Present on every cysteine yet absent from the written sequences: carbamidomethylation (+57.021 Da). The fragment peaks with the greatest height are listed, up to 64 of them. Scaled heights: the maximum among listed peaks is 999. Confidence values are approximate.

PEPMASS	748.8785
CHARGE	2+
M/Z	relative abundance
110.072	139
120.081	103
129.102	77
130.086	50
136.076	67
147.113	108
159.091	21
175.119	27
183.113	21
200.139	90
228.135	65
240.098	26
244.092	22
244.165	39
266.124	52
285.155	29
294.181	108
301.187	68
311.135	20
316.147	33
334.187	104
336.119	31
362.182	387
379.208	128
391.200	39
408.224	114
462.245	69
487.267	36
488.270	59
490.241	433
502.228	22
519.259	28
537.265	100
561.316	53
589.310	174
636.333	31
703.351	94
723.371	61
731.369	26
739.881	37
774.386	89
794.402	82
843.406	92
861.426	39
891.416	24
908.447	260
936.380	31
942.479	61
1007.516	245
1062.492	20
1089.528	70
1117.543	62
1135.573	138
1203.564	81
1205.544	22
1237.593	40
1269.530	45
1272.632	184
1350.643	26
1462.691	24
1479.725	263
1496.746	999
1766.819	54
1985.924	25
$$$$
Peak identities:
| m/z | ion |
|---|---|
| 110.07 | imm(H) |
| 120.08 | imm(F) |
| 129.10 | y_1-H2O |
| 130.09 | y_1-NH3 |
| 147.11 | y_1 |
| 200.14 | int QV-CO |
| 228.14 | int QV |
| 244.09 | int EN |
| 266.12 | int HQ |
| 285.16 | int VNA |
| 294.18 | y_2 |
| 316.15 | int SVE |
| 334.19 | a_3 |
| 362.18 | b_3 |
| 379.21 | int LHQ |
| 391.20 | y_3-NH3 |
| 408.22 | y_3 |
| 462.25 | a_4 |
| 490.24 | b_4 |
| 519.26 | y_4-H2O |
| 537.27 | y_4 |
| 561.32 | a_5 |
| 589.31 | b_5 |
| 636.33 | y_5 |
| 703.35 | b_6 |
| 723.37 | y_6 |
| 774.39 | b_7 |
| 794.40 | y_7 |
| 843.41 | b_8-H2O |
| 861.43 | b_8 |
| 891.42 | y_8-NH3 |
| 908.45 | y_8 |
| 942.48 | b_9-H2O |
| 1007.52 | y_9 |
| 1089.53 | b_10 |
| 1135.57 | y_10 |
| 1203.56 | b_11 |
| 1272.63 | y_11 |
| 1350.64 | b_12 |
| 1496.75 | precursor |
Call: (pyro)-QLHQVNASVENFK (prob. 99%)
Modifications: cyclisation to pyroglutamate on the N-terminus | Theoretical neutral mass: 1495.7419 Da | Precursor error: +0.3 ppm | Share of listed intensity explained: 82% | Cleavages seen: 11 of 12 | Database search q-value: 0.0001 | Order not fixed by the main ion series: Q1-L2

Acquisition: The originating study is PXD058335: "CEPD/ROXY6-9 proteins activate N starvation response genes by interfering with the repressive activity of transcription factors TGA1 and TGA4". The sample comes from Arabidopsis thaliana. Cleaved with trypsin. Spectra from Q Exactive HF. Note that fragments of known charge are reported as if singly charged.